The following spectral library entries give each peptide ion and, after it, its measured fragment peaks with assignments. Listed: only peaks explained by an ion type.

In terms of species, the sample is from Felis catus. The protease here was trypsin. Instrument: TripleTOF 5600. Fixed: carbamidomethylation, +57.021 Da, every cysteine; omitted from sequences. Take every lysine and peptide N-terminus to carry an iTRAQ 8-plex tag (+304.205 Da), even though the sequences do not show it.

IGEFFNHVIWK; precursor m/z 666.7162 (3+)
110.071 999 H immonium
237.134 185 int(HV)
252.111 161 int(NH)
451.326 437 y1
475.316 235 b2
604.365 437 b3
637.396 404 y2
750.490 403 y3
753.416 219 y9-H2O(2+)
849.557 279 y4
898.494 463 b5
984.546 353 a6
1012.526 979 b6
1149.584 420 b7
Confidence: near certain